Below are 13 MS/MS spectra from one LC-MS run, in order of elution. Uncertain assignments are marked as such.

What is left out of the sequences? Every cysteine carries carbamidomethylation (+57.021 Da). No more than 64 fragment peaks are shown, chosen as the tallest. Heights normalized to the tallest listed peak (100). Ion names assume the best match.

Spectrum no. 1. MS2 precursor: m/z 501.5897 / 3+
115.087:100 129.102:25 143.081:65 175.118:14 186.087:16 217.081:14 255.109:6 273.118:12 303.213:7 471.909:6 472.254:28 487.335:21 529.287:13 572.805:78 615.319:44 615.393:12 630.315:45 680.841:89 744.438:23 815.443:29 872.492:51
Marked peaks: 303.213 = y2; 487.335 = y4; 615.393 = y5; 744.438 = y6; 872.492 = y8; 529.287 = y10++; 572.805 = y11++; 630.315 = y12++; 680.841 = y13++; 143.081 = b2; 129.102 = y1-H2O; 115.087 = a2; 186.087 = int(NA); 217.081 = int(TD); 255.109 = int(SNA-H2O); 273.118 = int(SNA)
Peptide call: AATDSNAGAEQAIRK
Certainty: 0.99
Runners-up: nothing close
Share of listed intensity explained: 82%
Backbone bonds with an ion: 9 of 14
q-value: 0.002

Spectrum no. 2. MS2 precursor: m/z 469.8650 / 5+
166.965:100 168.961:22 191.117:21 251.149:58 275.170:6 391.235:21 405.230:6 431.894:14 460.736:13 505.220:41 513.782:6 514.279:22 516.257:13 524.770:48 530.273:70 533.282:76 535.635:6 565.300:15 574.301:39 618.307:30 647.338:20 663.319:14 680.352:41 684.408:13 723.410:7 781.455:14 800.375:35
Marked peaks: 684.408 = y6; 781.455 = y7; 391.235 = y7++; 647.338 = y11++; 431.894 = y11+++; 535.635 = y14+++; 530.273 = b5
Peptide call: KWTGGPLLVVHCSKPPLIEGR selected as M+1
Certainty: 0.70
Runners-up: nothing close

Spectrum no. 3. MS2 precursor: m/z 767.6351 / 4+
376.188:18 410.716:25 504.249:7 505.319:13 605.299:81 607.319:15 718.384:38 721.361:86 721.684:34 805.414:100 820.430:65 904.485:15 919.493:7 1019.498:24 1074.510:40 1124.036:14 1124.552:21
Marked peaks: 376.188 = y3; 504.249 = y4; 605.299 = y5; 718.384 = y6; 805.414 = y7; 904.485 = y8; 1019.498 = y9; 1074.510 = y19++; 1124.036 = y20++; 607.319 = b6; 721.361 = b7; 820.430 = b8; 410.716 = b8++; 919.493 = b9; 721.684 = b20+++
Peptide call: HGAVLENVVLDANKHADYTDVSLTQNSR selected as M+1
Certainty: 0.65
Runners-up: HGAVLENVVINDAKHADYTDVSLTQNSR selected as M+1 0.20

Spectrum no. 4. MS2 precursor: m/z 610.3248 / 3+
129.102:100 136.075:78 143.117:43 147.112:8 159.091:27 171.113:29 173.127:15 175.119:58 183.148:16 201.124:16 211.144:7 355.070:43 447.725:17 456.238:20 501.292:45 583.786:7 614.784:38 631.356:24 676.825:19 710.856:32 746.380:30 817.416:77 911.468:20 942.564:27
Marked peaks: 147.112 = y1; 631.356 = y5; 746.380 = y6; 817.416 = y7; 911.468 = b8; 456.238 = b8++; 129.102 = y1-H2O; 447.725 = b8-NH3++; 159.091 = immonium W
Peptide call: KALHAFDQVADAWNLK selected as M+2
Certainty: 0.90
Runners-up: nothing close
Share of listed intensity explained: 41%
Backbone bonds with an ion: 5 of 15
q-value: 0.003

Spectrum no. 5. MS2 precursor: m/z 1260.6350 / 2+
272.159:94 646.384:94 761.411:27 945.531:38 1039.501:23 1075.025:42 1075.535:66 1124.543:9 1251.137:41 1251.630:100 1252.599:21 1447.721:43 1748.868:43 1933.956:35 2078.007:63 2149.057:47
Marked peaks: 646.384 = y5; 761.411 = y6; 945.531 = y8; 1447.721 = y12; 1748.868 = y15; 1933.956 = y18; 2078.007 = y20; 1039.501 = y20++; 2149.057 = y21; 1075.025 = y21++; 272.159 = b3; 1251.137 = prec-H2O++; 1251.630 = prec-NH3++; 1075.535 = y21++ iso1
Peptide call: TGLVAGSGGASTLNQMEALDTLREK selected as M+1
Certainty: 0.90
Runners-up: nothing close
Share of listed intensity explained: 96%
Backbone bonds with an ion: 9 of 24

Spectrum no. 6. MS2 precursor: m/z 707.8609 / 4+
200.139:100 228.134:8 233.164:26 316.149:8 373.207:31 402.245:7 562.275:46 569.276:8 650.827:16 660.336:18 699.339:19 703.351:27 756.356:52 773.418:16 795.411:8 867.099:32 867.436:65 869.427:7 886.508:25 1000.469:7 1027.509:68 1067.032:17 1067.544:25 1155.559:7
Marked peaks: 402.245 = y4; 562.275 = y5; 699.339 = y6; 756.356 = y7; 869.427 = y8; 1000.469 = y9; 1067.032 = y18++; 867.099 = y22+++; 228.134 = b2; 1027.509 = b17-NH3++; 200.139 = a2; 867.436 = y22+++ iso1
Peptide call: NITDHLAVLRPHCWLMIGHCGGLR selected as M+2
Certainty: 0.90
Runners-up: nothing close
Share of listed intensity explained: 66%
Backbone bonds with an ion: 8 of 23
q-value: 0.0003

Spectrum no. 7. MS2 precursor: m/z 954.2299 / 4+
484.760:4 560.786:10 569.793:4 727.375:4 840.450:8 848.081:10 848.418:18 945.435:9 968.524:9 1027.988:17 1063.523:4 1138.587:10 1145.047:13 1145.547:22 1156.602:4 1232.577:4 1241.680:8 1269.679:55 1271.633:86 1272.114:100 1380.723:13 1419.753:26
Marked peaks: 1380.723 = y13; 1027.988 = y20++; 1063.523 = y21++; 1145.047 = y22++; 1271.633 = y25++; 848.081 = y25+++; 727.375 = b6; 840.450 = b7; 968.524 = b8; 484.760 = b8++; 1156.602 = b10; 1269.679 = b11; 1138.587 = b10-H2O; 569.793 = b10-H2O++; 1241.680 = a11; 848.418 = y25+++ iso1; 1145.547 = y22++ iso1
Peptide call: IRVDENLQTSLPGVYAGGDCTALGQDLTVQAVQHGK selected as M+3
Certainty: 0.90
Runners-up: nothing close
Share of listed intensity explained: 66%
Backbone bonds with an ion: 9 of 35
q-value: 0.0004

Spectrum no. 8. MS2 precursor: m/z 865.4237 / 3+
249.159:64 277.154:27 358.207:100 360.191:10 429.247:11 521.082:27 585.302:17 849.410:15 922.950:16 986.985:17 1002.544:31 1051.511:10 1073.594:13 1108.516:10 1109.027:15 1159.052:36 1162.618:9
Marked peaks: 358.207 = y4; 429.247 = y5; 585.302 = y11++; 849.410 = y15++; 922.950 = y16++; 986.985 = y17++; 1051.511 = y18++; 1108.516 = y19++; 1159.052 = y20++; 277.154 = b2; 360.191 = b3-H2O; 249.159 = a2; 1109.027 = y19++ iso1
Peptide call: YLTNEQFDQWVRPENMLAPGGK selected as M+1
Certainty: 0.90
Runners-up: nothing close
Share of listed intensity explained: 81%
Backbone bonds with an ion: 9 of 21
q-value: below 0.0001

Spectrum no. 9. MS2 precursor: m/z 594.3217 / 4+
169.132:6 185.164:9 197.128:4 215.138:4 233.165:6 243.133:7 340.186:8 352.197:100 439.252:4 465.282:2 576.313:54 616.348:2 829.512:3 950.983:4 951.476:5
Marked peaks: 616.348 = y5; 950.983 = y16++; 185.164 = a2
Peptide call: LVFIDIAVDRSEHVYPMQIK selected as M+1
Certainty: 0.60
Runners-up: nothing close

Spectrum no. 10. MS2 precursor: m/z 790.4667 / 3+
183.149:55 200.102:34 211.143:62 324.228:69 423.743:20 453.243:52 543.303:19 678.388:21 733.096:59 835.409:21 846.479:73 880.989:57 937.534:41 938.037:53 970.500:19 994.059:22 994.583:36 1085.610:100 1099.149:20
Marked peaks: 453.243 = y4; 678.388 = y6; 846.479 = y8; 423.743 = y8++; 1085.610 = y11; 543.303 = y11++; 880.989 = y17++; 937.534 = y18++; 994.059 = y19++; 1099.149 = y21++; 733.096 = y21+++; 183.149 = int(PL-CO); 211.143 = int(PL); 324.228 = int(PLL); 938.037 = y18++ iso1
Peptide call: VAPLLLFSELAKPAAPAPKPSLH selected as M+2
Certainty: 0.90
Runners-up: nothing close
Share of listed intensity explained: 87%
Backbone bonds with an ion: 8 of 22
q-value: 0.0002

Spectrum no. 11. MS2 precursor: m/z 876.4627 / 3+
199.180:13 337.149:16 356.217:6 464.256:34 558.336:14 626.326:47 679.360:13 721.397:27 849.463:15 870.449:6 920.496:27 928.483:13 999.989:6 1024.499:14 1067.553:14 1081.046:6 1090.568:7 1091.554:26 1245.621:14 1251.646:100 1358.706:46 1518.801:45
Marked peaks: 558.336 = y5; 721.397 = y6; 849.463 = y7; 920.496 = y8; 1067.553 = y9; 1251.646 = y11; 626.326 = y11++; 1518.801 = y14; 337.149 = b3-NH3; 928.483 = b8-NH3; 464.256 = b8-H2O++; 1090.568 = b9-H2O; 1091.554 = b9-NH3; 1245.621 = b11-NH3; 1358.706 = b12-NH3; 679.360 = b12-H2O++; 870.449 = prec-NH3+++; 356.217 = int(ELI)
Peptide call: QPQVELIHYPGLPSFAQYALAQR selected as M+1
Certainty: 0.85
Runners-up: nothing close
Share of listed intensity explained: 92%
Backbone bonds with an ion: 7 of 22
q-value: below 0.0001

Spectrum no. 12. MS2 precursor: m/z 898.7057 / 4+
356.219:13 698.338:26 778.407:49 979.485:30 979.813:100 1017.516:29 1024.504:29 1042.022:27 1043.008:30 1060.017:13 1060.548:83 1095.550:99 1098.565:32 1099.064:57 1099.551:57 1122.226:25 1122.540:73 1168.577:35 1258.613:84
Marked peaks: 1024.504 = y9; 1095.550 = y10; 1258.613 = y11; 698.338 = y12++; 979.485 = y26+++; 1122.226 = y29+++; 356.219 = b3; 1042.022 = b18++; 1098.565 = b19++; 778.407 = b20+++; 979.813 = y26+++ iso1; 1099.064 = b19++ iso1
Peptide call: LIEWLGPKREGDIADEPYIHYAASMQALFEK selected as M+1
Certainty: 0.90
Runners-up: nothing close
Share of listed intensity explained: 64%
Backbone bonds with an ion: 8 of 30
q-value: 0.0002

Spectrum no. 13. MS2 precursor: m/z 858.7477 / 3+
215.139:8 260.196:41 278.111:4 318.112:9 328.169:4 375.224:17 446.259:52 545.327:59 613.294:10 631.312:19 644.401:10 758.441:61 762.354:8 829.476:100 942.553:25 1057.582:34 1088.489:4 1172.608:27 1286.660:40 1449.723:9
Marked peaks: 260.196 = y2; 375.224 = y3; 446.259 = y4; 545.327 = y5; 644.401 = y6; 758.441 = y7; 829.476 = y8; 942.553 = y9; 1057.582 = y10; 1172.608 = y11; 1286.660 = y12; 1449.723 = y13; 215.139 = b2; 631.312 = b6; 328.169 = b3-H2O; 613.294 = b6-H2O; 278.111 = int(YN); 318.112 = int(MAD)
Peptide call: LTMADVM[Oxidation]GESAYNDDLANVVADLK selected as M+3
Certainty: 0.90
Runners-up: nothing close
Share of listed intensity explained: 98%
Backbone bonds with an ion: 14 of 23
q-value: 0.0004

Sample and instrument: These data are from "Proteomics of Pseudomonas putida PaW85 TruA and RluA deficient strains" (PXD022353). The analysed material came from Pseudomonas putida KT2440. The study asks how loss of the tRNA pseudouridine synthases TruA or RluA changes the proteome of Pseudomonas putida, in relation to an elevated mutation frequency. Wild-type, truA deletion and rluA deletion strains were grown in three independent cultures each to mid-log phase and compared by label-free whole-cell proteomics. Experimental condition: strain: PaW85 (KT2440 isogenic); material: whole cells; genotype: rluA deletion; medium: M9 glucose + casamino acids; time: mid-log phase. Protein digestion was performed with trypsin. Analysis was carried out on LTQ Orbitrap XL.